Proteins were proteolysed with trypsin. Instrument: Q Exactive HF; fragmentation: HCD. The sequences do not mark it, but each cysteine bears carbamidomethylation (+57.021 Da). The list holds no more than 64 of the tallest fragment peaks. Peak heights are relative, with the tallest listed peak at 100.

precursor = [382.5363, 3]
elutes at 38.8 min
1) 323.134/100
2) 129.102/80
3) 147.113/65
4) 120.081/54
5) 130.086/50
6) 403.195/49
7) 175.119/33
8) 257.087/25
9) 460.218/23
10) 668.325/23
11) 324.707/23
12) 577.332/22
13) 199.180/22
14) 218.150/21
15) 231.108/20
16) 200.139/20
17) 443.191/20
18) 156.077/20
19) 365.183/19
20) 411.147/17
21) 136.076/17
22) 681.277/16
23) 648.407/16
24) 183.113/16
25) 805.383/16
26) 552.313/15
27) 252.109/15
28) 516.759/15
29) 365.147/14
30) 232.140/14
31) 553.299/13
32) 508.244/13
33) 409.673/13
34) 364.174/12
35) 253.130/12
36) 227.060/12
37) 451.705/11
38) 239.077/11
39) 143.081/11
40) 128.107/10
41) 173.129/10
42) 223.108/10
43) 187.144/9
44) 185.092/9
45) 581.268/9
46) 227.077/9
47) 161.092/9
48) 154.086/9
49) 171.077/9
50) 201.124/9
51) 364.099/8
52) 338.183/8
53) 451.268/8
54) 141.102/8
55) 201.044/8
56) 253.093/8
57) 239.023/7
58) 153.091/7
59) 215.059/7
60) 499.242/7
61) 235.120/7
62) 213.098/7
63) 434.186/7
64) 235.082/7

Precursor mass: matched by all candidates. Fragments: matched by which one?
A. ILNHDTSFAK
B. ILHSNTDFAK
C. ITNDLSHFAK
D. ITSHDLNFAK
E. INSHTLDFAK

Option A, ILNHDTSFAK. The matched b and y ions number 9 for A, 6 for B, 4 for C, 4 for D and 4 for E.

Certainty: near certain
Annotated peaks: {"imm(F)": 120.081, "y1-H2O": 129.102, "y1-NH3": 130.086, "y1": 147.113, "y3^2": 183.113, "a2": 199.180, "y2-H2O": 200.139, "y2-NH3": 201.124, "y2": 218.150, "y7^2": 403.195, "y8-NH3^2": 451.705, "y8^2": 460.218, "y9-NH3^2": 508.244, "y9^2": 516.759, "y5": 553.299, "y6": 668.325, "y7": 805.383}